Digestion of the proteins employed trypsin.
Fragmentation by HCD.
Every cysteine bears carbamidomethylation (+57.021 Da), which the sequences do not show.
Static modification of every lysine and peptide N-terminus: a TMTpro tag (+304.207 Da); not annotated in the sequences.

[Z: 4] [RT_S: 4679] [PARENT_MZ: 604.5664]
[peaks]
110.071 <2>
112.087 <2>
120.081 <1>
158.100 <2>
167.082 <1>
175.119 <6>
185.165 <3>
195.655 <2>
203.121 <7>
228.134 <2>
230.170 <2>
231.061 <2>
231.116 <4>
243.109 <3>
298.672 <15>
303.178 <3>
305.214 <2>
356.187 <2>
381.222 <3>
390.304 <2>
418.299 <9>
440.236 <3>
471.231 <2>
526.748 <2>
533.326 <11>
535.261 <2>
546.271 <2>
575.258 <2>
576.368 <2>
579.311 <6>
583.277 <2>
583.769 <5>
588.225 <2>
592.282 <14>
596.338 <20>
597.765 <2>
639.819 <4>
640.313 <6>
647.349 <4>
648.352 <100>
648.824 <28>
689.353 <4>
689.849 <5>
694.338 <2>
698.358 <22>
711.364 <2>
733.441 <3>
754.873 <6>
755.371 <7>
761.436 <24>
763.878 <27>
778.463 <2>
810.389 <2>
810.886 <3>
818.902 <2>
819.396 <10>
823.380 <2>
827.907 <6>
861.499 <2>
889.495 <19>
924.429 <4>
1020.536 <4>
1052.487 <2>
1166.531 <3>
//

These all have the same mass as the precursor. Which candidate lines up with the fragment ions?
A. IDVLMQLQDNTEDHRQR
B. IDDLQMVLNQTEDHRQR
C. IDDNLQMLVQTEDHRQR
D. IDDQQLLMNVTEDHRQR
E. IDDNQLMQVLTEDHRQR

Which one? B, IDDLQMVLNQTEDHRQR. Per candidate, the matched b and y ions number 9 for A, 19 for B, 11 for C, 10 for D and 10 for E.

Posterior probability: 0.99
Annotation:
m/z 110.071: immonium H
m/z 112.087: immonium R-NH3
m/z 175.119: y1
m/z 203.121: MV-CO internal
m/z 228.134: LN internal
m/z 231.061: DD internal
m/z 231.116: MV internal
m/z 243.109: NQ internal
m/z 298.672: y4^2+
m/z 303.178: y2
m/z 305.214: cleaved tag
m/z 356.187: y5^2+
m/z 390.304: a1
m/z 418.299: b1
m/z 471.231: y7^2+
m/z 526.748: y8-NH3^2+
m/z 533.326: b2
m/z 535.261: y8^2+
m/z 579.311: y4-NH3
m/z 583.277: y9-H2O^2+
m/z 583.769: y9-NH3^2+
m/z 592.282: y9^2+
m/z 596.338: y4
m/z 639.819: y10-H2O^2+
m/z 640.313: y10-NH3^2+
m/z 648.352: b3
m/z 648.824: y10^2+
m/z 689.353: y11-H2O^2+
m/z 689.849: y11-NH3^2+
m/z 694.338: y5-NH3
m/z 698.358: y11^2+
m/z 711.364: y5
m/z 733.441: a4
m/z 754.873: y12-H2O^2+
m/z 755.371: y12-NH3^2+
m/z 761.436: b4
m/z 763.878: y12^2+
m/z 818.902: y13-H2O^2+
m/z 819.396: y13-NH3^2+
m/z 823.380: y6-NH3
m/z 827.907: y13^2+
m/z 861.499: a5
m/z 889.495: b5
m/z 924.429: y7-NH3
m/z 1020.536: b6
m/z 1052.487: y8-NH3
m/z 1166.531: y9-NH3